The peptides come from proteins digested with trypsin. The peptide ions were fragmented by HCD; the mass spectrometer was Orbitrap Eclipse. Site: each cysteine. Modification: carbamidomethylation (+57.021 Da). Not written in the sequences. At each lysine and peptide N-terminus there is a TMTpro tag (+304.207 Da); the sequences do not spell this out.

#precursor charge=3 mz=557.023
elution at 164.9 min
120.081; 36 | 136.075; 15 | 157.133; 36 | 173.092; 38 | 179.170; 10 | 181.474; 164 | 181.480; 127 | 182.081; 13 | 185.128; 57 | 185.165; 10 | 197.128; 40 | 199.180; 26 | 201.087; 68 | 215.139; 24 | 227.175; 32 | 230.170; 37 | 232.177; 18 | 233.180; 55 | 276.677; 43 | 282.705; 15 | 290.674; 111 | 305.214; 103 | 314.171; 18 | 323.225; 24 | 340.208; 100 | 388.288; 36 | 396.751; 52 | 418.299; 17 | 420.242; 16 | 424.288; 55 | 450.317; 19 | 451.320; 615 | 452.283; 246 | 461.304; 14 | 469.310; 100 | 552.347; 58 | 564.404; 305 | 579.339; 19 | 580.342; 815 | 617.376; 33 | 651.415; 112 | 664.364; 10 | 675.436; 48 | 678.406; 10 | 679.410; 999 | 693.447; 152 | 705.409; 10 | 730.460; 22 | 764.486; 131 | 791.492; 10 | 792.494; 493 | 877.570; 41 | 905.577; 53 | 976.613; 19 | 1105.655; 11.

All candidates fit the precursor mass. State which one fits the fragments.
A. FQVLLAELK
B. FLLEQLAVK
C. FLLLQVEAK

Selected: A, FQVLLAELK.

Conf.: confident
Peak labels: y1 (451.32), y2 (564.40), y2++ (282.71), y3 (693.45), y4 (764.49), y5 (877.57), b1 (452.28), b2 (580.34), b3 (679.41), b4 (792.49), b5 (905.58), b6 (976.61), b7 (1105.66), y3-H2O (675.44), a1 (424.29), a2 (552.35), a3 (651.42), LA-CO internal (157.13), AE-CO internal (173.09), LA internal (185.13), LL-CO internal (199.18), AE internal (201.09), LL internal (227.18), LAE internal (314.17), Imm-F (120.08), whole tag (305.21)